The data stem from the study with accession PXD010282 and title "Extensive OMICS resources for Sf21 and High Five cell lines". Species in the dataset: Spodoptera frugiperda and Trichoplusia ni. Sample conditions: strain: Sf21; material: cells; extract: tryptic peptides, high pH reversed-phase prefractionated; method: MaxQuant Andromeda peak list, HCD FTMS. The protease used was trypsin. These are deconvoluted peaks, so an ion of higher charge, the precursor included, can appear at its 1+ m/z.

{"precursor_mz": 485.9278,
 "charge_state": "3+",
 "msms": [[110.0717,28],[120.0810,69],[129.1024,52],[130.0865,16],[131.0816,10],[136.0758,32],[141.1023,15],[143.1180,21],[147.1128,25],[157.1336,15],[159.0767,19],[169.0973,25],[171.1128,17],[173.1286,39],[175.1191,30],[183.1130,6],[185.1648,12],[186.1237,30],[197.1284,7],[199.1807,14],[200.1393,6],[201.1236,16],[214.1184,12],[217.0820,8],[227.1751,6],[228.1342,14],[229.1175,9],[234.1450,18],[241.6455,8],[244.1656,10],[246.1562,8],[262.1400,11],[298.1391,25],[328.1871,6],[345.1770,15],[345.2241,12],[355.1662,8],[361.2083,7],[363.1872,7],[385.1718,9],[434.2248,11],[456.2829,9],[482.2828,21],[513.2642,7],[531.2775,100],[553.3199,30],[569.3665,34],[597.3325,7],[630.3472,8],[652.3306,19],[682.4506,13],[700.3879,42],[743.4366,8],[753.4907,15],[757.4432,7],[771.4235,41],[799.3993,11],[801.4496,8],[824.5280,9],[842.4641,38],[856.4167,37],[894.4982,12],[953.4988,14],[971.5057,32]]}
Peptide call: TGLNVEAAFAHVAR
Posterior probability: 99%
Could also be: none in contention
Modifications: none
Elemental formula: C64H102N20O19
Theoretical neutral mass: 1454.7630 Da
Precursor error: -1.0 ppm
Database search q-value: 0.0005
Observed mass: 1454.762 Da
Residues the ladder does not order: T1-G2, L3-V5
Explained peaks: imm. F 120.0810, y(6) 700.3879, y(7) 771.4235, y(8) 842.4641, y(9) 971.5057, y(5) 553.3199, y(1) 175.1191, imm. H 110.0717, y(4) 482.2828, b(2) 159.0767, y(9)-18 953.4988, y(3) 345.2241, a(3) 244.1656, a(2) 131.0816, y(2) 246.1562, y(4)^2 241.6455